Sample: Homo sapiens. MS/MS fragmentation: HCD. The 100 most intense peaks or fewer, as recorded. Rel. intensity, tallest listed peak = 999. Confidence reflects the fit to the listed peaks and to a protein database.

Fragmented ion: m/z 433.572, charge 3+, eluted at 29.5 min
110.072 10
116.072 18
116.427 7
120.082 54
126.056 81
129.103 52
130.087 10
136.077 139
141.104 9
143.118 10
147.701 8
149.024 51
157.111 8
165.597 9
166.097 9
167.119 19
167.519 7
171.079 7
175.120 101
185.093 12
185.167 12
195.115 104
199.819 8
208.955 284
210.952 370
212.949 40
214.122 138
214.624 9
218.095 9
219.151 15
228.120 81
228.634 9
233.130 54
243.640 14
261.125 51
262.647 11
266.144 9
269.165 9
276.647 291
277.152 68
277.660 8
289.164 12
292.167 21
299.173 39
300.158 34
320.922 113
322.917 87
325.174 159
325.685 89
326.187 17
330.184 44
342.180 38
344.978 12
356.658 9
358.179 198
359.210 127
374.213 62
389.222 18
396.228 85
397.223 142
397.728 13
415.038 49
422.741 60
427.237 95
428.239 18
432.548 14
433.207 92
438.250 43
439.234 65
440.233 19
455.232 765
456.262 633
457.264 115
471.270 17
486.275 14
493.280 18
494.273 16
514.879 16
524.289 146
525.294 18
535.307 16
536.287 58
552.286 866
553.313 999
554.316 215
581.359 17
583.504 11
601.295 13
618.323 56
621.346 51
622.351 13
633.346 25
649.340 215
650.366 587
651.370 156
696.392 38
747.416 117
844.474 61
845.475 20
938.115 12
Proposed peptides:
* YPPPPPPPPPSR | 0.90
* PYPPPPPPPPSR | 0.05
The peaks leave doubt about the order of one residue pair.
Monoisotopic mass: 1297.6819 Da; Source protein: Probable ATP-dependent RNA helicase DDX17 (DDX17, Q92841); Taxon: Homo sapiens
Fragment matches, assuming the first: 136.077: immonium Y; 157.111: y(1)-H2O; 167.119: PP-CO internal; 175.120: y(1); 185.093: PS internal; 195.115: PP internal; 228.634: y(4)++; 233.130: a(2); 261.125: b(2); 292.167: PPP internal; 325.685: y(6)++; 326.187: y(6)++ M+1; 330.184: a(3); 342.180: y(3)-NH3; 358.179: b(3); 359.210: y(3); 374.213: y(7)++; 389.222: PPPP internal; 422.741: y(8)++; 427.237: a(4); 428.239: a(4) M+1; 438.250: y(4)-H2O; 439.234: y(4)-NH3; 440.233: y(4)-NH3 M+1; 455.232: b(4); 456.262: y(4); 457.264: y(4) M+1; 471.270: y(9)++; 486.275: PPPPP internal; 524.289: a(5); 525.294: a(5) M+1; 535.307: y(5)-H2O; 536.287: y(5)-NH3; 552.286: b(5); 553.313: y(5); 554.316: y(5) M+1; 621.346: a(6); 622.351: a(6) M+1; 633.346: y(6)-NH3; 649.340: b(6); 650.366: y(6); 651.370: y(6) M+1; 747.416: y(7); 844.474: y(8); 845.475: y(8) M+1